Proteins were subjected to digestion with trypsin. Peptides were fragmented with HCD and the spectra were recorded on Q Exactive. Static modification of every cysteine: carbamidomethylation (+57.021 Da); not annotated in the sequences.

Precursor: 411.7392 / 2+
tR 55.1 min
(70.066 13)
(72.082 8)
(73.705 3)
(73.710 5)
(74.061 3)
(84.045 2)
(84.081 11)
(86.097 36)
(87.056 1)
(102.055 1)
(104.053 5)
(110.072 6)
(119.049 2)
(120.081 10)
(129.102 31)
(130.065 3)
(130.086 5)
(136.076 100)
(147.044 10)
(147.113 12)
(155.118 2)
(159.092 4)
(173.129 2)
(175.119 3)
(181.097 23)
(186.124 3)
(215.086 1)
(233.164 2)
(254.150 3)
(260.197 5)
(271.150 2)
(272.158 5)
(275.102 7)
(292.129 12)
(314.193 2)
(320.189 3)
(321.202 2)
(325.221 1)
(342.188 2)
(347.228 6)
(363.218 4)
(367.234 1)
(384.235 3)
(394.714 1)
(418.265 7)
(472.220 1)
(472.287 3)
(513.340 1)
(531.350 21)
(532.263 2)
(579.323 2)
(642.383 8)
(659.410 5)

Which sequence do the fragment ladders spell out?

Neutral precursor mass: 821.464 Da, from m/z 411.7392 at charge 2+.

y fragments, read from the C-terminus, starting with one water and one proton (19.018):
y1 147.113: +128.095 = K
y2 260.197: +113.084 = L/I
y3 347.228: +87.031 = S
y4 418.265: +71.037 = A
y5 531.350: +113.085 = L/I
y6 659.410: +128.060 = Q
Going from the last y ion to the whole peptide (MH+): 163.06 = Y

The peptide in the match is YQLASIK, at 821.465 Da by calculation. Note that the steps do not separate L from I.

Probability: 0.99
Fragment matches: Imm-Q-NH3 = 84.045 | Imm-K-NH3 = 84.081 | Imm-L/I = 86.097 | y1-H2O = 129.102 | y1-NH3 = 130.086 | Imm-Y = 136.076 | y1 = 147.113 | internal LAS-H2O = 254.150 | y2 = 260.197 | internal LAS = 272.158 | b2-NH3 = 275.102 | b2 = 292.129 | y6-H2O 2+ = 321.202 | y3 = 347.228 | y4 = 418.265 | y5-H2O = 513.340 | y5 = 531.350 | y6-NH3 = 642.383 | y6 = 659.410